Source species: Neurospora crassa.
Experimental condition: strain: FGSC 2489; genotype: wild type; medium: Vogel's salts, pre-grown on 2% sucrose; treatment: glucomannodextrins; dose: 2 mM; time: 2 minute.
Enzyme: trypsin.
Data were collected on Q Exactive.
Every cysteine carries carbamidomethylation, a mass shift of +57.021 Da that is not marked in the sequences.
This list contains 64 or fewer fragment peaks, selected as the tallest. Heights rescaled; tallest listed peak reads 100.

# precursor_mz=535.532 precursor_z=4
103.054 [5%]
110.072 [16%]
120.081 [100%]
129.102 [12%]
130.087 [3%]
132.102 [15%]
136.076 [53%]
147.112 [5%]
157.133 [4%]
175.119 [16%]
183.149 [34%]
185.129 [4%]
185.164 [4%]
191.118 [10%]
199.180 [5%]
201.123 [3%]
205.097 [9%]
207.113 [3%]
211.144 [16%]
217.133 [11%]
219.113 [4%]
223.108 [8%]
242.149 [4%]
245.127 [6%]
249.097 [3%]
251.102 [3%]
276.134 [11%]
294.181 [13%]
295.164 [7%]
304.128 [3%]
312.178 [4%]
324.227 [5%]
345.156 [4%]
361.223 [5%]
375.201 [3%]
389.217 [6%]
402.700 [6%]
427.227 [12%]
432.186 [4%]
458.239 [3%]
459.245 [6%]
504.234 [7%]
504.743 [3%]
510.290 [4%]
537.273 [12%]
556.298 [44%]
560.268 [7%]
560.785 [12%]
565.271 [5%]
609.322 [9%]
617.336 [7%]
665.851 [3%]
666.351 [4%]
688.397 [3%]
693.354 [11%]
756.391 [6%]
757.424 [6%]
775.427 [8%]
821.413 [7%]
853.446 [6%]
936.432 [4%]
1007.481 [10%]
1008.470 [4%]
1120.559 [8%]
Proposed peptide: FGAIVSSFPILADQHPFHR
How sure: 99%
Could also be: -
Modifications: none
Elemental formula: C101H147N27O25
Monoisotopic mass: 2138.1061 Da
Matched intensity: 60%
Cleavages seen: 14 of 18
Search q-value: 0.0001
Residues whose order the peaks leave open: F1-G2, V5-F8
Fragment matches:
H immonium	110.072
F immonium	120.081
internal AI-28	157.133
y1	175.119
internal PI-28	183.149
internal AI	185.129
b2	205.097
internal PI	211.144
internal FP-28	217.133
internal GAI	242.149
internal FP	245.127
b3	276.134
y2	312.178
internal PIL	324.227
a4	361.223
b4	389.217
y6-17(2+)	402.700
y3	459.245
y8(2+)	504.234
internal PILAD	510.290
y4	556.298
y9(2+)	560.785
y10(2+)	617.336
y11(2+)	665.851
y11(2+) iso1	666.351
y5	693.354
y6	821.413
y7	936.432
y8	1007.481
y9	1120.559